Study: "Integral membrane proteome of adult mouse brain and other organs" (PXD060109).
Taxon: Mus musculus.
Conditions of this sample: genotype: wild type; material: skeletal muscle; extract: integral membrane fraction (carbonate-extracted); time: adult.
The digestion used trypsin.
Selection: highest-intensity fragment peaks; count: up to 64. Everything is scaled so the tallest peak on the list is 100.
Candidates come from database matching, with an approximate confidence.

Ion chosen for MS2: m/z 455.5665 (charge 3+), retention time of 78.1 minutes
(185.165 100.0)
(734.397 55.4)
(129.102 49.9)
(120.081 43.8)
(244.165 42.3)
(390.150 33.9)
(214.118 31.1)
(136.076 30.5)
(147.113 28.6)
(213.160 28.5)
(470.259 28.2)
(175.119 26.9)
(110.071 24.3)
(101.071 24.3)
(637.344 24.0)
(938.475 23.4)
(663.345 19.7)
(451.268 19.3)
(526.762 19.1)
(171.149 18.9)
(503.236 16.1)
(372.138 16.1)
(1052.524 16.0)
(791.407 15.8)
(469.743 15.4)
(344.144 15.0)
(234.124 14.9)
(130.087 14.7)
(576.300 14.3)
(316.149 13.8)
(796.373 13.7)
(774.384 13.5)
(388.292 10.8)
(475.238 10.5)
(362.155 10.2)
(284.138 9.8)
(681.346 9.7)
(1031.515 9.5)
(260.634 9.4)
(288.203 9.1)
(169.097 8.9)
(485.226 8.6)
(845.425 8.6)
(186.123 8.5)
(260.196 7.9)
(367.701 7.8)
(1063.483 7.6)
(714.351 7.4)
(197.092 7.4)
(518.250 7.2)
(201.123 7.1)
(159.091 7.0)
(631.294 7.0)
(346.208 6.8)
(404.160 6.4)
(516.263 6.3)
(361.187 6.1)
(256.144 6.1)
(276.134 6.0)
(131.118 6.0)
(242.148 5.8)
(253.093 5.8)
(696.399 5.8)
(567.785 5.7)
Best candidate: [+27.9949]-HSHIQPWYLR
Confidence in the match: weak
Other candidates: HS[+27.9949]HIQPWYLR [weak]
Protein's organism: Mus musculus
Precursor neutral mass: 1363.678 Da
Peak assignments for the leading candidate: {"175.119": "y1", "288.203": "y2", "451.268": "y3", "637.344": "y4", "734.397": "y5", "367.701": "y5++", "253.093": "b2", "390.150": "b3", "503.236": "b4", "631.294": "b5", "316.149": "b5++", "845.425": "y6-NH3", "372.138": "b3-H2O", "485.226": "b4-H2O", "362.155": "a3", "475.238": "a4", "101.071": "Q immonium", "110.071": "H immonium", "136.076": "Y immonium", "159.091": "W immonium"}